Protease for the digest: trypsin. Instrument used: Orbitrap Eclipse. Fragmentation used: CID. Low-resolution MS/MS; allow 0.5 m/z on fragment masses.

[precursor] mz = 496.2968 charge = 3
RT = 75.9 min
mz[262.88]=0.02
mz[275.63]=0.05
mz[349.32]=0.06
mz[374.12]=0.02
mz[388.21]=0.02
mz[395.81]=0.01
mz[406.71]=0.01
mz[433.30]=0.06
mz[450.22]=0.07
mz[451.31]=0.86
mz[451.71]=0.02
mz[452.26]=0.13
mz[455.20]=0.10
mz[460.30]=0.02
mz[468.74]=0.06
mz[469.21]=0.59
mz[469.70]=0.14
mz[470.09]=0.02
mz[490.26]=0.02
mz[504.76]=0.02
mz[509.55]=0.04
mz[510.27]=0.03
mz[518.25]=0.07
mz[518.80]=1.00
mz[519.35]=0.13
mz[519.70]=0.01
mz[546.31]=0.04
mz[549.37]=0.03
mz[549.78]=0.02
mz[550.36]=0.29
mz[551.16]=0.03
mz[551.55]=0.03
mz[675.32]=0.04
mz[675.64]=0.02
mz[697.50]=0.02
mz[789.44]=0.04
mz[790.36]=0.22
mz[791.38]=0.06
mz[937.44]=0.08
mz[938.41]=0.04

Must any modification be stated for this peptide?
Yes, the following: a TMTpro tag on the N-terminus and a TMTpro tag on K8.

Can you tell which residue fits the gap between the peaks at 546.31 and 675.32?
A gap of 129.01 fits glutamate (E), residue mass 129.04.

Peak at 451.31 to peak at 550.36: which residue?
The match is valine (V): gap 99.05, residue mass 99.07.

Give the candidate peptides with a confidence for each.
- [TMTpro]-GALEDFVK[TMTpro]	0.99

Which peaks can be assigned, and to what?
275.63 → y2^2
349.32 → y3^2
451.31 → y1
469.21 → b6^2
518.80 → b7^2
546.31 → b3
550.36 → y2
551.16 → y2 M+1
675.32 → b4
790.36 → b5
791.38 → b5 M+1
937.44 → b6
938.41 → b6 M+1

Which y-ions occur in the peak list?
y1, y2 and y3.

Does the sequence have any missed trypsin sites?
Zero missed sites.

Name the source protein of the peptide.
Histone protein Lsr2 (KY5_4486, A0A291QDE4), residues 45 to 52.